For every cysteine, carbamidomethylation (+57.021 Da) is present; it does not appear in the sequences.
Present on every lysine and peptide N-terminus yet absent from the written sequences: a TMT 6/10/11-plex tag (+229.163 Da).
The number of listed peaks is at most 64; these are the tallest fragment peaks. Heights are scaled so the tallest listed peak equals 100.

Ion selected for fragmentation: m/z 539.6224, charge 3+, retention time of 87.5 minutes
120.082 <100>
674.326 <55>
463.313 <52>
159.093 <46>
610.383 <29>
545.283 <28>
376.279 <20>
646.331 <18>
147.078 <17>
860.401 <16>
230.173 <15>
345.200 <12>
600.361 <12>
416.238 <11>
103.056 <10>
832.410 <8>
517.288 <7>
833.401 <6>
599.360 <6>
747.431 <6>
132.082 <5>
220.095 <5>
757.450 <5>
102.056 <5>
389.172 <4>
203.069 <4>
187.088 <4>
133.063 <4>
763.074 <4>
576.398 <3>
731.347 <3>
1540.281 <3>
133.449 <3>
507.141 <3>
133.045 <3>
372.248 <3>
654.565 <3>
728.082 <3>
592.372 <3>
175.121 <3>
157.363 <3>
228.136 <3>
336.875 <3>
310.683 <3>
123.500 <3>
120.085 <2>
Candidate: DAEEWFFSK 99%
Chemical formula: C71[13C]8H111N13[15N]2O21 | Calculated monoisotopic mass: 1615.8288 Da | Bonds covered: 8 of 8 | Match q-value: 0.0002 | Protein: Keratin, type I cytoskeletal 14 (Krt14, Q61781) | Position in protein: 307-315
Fragment ions:
y1: 376.279
y2: 463.313
y3: 610.383
y4: 757.450
b1: 345.200
b2: 416.238
b3: 545.283
b4: 674.326
b5: 860.401
y3-H2O: 592.372
a3: 517.288
a4: 646.331
a5: 832.410
imm(E): 102.056
imm(F): 120.082
imm(W): 159.093
cleaved tag: 230.173

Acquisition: Experimental condition: organism: Mus musculus; material: skin; treatment: vehicle (propylene glycol, ethanol, water); time: 1 week; fraction: 4. The protease used was trypsin. Spectra were acquired by HCD fragmentation; the instrument was Q Exactive.